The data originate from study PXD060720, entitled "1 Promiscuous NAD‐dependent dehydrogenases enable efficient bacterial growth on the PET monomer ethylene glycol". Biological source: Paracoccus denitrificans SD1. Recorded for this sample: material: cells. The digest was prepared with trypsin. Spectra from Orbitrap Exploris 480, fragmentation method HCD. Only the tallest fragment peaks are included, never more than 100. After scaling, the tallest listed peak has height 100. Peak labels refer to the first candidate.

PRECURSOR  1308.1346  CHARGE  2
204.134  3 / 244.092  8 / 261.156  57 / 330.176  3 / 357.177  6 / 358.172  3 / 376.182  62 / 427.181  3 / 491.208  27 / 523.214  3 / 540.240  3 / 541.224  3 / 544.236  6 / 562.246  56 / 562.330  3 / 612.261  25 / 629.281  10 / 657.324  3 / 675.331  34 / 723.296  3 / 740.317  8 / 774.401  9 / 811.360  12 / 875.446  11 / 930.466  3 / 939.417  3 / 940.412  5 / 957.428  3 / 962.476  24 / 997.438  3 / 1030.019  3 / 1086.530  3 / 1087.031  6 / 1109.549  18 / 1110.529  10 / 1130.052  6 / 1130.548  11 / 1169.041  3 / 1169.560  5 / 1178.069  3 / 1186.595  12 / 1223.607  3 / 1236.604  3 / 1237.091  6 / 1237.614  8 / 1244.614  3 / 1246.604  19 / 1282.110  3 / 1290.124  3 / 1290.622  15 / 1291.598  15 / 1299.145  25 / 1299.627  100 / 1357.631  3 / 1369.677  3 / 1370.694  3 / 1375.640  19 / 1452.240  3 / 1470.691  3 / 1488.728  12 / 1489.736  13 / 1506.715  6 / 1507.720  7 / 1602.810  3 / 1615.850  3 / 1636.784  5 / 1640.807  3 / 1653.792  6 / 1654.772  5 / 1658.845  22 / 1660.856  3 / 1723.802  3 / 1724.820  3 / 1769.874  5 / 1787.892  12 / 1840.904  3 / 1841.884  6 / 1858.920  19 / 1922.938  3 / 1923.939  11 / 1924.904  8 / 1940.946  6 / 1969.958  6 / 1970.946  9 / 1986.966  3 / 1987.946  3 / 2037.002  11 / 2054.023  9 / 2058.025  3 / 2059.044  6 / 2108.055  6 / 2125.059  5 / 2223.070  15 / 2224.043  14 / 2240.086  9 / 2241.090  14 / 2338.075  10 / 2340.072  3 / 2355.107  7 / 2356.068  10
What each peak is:
| m/z | ion |
|---|---|
| 204.134 | y2+ |
| 261.156 | y3+ |
| 376.182 | y4+ |
| 491.208 | y5+ |
| 562.246 | y6+ |
| 675.331 | y7+ |
| 774.401 | y8+ |
| 875.446 | y9+ |
| 962.476 | y10+ |
| 1109.549 | y11+ |
| 1246.604 | y12+ |
| 1375.640 | y13+ |
| 1488.728 | y14+ |
| 1658.845 | y16+ |
| 1787.892 | y17+ |
| 1858.920 | y18+ |
| 1986.966 | y19+ |
| 2058.025 | y20+ |
| 1086.530 | y21++ |
| 1130.052 | y22++ |
| 1186.595 | y23++ |
| 244.092 | b2+ |
| 357.177 | b3+ |
| 629.281 | b6+ |
| 957.428 | b9+ |
| 1369.677 | b13+ |
| 1506.715 | b14+ |
| 1653.792 | b15+ |
| 1841.884 | b17+ |
| 1940.946 | b18+ |
| 2054.023 | b19+ |
| 2125.059 | b20+ |
| 2240.086 | b21+ |
| 2355.107 | b22+ |
| 1178.069 | b22++ |
| 358.172 | y4-H2O+ |
| 544.236 | y6-H2O+ |
| 657.324 | y7-H2O+ |
| 1357.631 | y13-H2O+ |
| 1640.807 | y16-H2O+ |
| 1769.874 | y17-H2O+ |
| 1840.904 | y18-H2O+ |
| 1969.958 | y19-NH3+ |
| 2241.090 | y22-H2O+ |
| 427.181 | b4-NH3+ |
| 540.240 | b5-H2O+ |
| 541.224 | b5-NH3+ |
| 612.261 | b6-NH3+ |
| 740.317 | b7-NH3+ |
| 811.360 | b8-NH3+ |
| 939.417 | b9-H2O+ |
| 940.412 | b9-NH3+ |
| 997.438 | b10-NH3+ |
| 1223.607 | b12-NH3+ |
| 1636.784 | b15-NH3+ |
| 1723.802 | b16-NH3+ |
| 1922.938 | b18-H2O+ |
| 1923.939 | b18-NH3+ |
| 2037.002 | b19-NH3+ |
| 2108.055 | b20-NH3+ |
| 2223.070 | b21-NH3+ |
| 2338.075 | b22-NH3+ |
| 1169.041 | b22-H2O++ |
| 1169.560 | b22-NH3++ |
| 1299.145 | precursor-H2O++ |
| 1299.627 | precursor-NH3++ |
| 1087.031 | y21++ isotope |
| 1130.548 | y22++ isotope |
| 1489.736 | y14+ isotope |
| 1507.720 | b14+ isotope |
| 1970.946 | y19-NH3+ isotope |
| 2059.044 | y20+ isotope |
Ranking:
1. QDLSNAQAEGLIEHFSTVIADN(deam)GGK (99%)
Modified residues: deamidation on N22 | Calculated mass: 2614.2511 Da | Mass error: +1.4 ppm | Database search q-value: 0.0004 | Protein: Small ribosomal subunit protein bS6 (rpsF, A1B0F8) | Protein positions: 12-36 | Species: Paracoccus denitrificans | Stretches of unproven order: Q1-D2, G10-L11, G24-K25